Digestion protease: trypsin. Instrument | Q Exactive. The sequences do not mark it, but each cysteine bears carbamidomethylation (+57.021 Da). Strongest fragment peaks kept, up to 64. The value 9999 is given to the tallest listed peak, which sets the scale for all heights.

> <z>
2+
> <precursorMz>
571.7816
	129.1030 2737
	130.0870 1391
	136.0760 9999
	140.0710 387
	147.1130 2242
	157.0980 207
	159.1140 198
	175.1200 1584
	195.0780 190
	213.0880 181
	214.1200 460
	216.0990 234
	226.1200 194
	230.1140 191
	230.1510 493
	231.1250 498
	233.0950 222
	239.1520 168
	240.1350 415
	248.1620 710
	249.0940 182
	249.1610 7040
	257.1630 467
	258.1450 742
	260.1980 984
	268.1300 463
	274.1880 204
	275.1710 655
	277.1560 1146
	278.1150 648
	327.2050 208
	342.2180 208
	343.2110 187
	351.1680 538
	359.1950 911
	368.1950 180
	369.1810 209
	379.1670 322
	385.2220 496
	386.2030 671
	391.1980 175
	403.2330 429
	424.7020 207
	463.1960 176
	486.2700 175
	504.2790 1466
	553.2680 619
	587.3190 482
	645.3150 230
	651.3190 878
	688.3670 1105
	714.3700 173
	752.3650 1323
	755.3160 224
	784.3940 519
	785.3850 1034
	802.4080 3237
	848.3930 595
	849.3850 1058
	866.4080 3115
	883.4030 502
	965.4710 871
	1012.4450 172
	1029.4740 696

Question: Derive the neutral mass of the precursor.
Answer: First m/z − 1.00728, then × 2: 1141.549 Da.

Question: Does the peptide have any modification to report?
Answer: Yes. To report: oxidation on M5.

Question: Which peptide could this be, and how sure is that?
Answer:
1) LYNTM(+15.99)TQQK: 0.99

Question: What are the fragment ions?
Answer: y1 147.1130, y2 275.1710, y3 403.2330, y4 504.2790, y5 651.3190, y6 752.3650, y7 866.4080, y8 1029.4740, b2 277.1560, b3 391.1980, y1-H2O 129.1030, y1-NH3 130.0870, y2-H2O 257.1630, y2-NH3 258.1450, y3-H2O 385.2220, y3-NH3 386.2030, y4-H2O 486.2700, y5-CH4SO 587.3190, y6-CH4SO 688.3670, y7-CH4SO 802.4080, y7-H2O 848.3930, y7-NH3 849.3850, y7-H2O++ 424.7020, y8-CH4SO 965.4710, y8-NH3 1012.4450, a2 249.1610, int(NT) 216.0990, int(TQ) 230.1140, int(TM(+15.99)) 249.0940, int(YN) 278.1150, immonium Y 136.0760

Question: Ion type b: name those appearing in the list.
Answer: b2 and b3.

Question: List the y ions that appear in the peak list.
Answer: y1, y2, y3, y4, y5, y6, y7 and y8.